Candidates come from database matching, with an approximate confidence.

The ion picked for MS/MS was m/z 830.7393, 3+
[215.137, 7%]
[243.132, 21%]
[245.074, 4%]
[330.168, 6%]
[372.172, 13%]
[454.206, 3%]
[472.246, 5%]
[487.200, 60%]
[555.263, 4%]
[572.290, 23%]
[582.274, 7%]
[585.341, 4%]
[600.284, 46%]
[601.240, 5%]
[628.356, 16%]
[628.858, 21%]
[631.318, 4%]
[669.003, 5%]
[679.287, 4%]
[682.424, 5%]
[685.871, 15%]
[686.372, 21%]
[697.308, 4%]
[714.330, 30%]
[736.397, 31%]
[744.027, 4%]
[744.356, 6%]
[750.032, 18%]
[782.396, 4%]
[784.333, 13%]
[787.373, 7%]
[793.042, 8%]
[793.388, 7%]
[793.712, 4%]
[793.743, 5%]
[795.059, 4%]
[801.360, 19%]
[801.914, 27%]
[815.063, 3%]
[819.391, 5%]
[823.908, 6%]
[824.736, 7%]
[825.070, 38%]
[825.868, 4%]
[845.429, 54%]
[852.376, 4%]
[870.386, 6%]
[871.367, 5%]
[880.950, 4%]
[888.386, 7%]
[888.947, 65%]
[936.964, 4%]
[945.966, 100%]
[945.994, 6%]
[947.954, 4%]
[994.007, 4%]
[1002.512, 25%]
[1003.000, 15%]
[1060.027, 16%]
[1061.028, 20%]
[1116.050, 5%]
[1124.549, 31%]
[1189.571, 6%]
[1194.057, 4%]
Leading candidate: LEEDINSSMTN(+0.98)STAASRPPVTLR
P(correct): 0.90
Could also be: none close
Elemental formula: C102H172N30O40S; Precursor error: -4.3 ppm; Intensity explained: 83%; Bonds covered: 12 of 22; Protein's organism: Homo sapiens; Residues whose order the peaks leave open: S12-R17, P18-R23
Fragment matches: 682.424 [y6] | 628.356 [y12^2] | 685.871 [y13^2 +N(+0.98)] | 736.397 [y14^2 +T] | 801.914 [y15^2 +M] | 845.429 [y16^2 +S] | 888.947 [y17^2 +S] | 945.966 [y18^2 +N] | 1002.512 [y19^2 +I] | 1060.027 [y20^2 +D] | 1124.549 [y21^2 +E] | 750.032 [y21^3] | 793.042 [y22^3 +E] | 243.132 [b2 +LE] | 372.172 [b3 +E] | 487.200 [b4 +D] | 600.284 [b5 +I] | 714.330 [b6 +N] | 801.360 [b7 +S] | 888.386 [b8 +S] | 793.388 [y15-NH3^2] | 936.964 [y18-H2O^2] | 994.007 [y19-NH3^2] | 582.274 [b5-H2O] | 697.308 [b6-NH3] | 784.333 [b7-NH3] | 870.386 [b8-H2O] | 871.367 [b8-NH3] | 215.137 [a2] | 572.290 [a5] | 824.736 [p-H2O^3] | 825.070 [p-NH3^3] | 245.074 [int(ED)] | 628.858 [y12^2 M+1] | 686.372 [y13^2 M+1]

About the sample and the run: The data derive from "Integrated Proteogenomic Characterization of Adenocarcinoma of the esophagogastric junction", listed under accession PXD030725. The sample under study is from Homo sapiens. Experimental condition: material: esophagogastric junction tissue. Proteins were digested with trypsin. MS instrument: autoflex.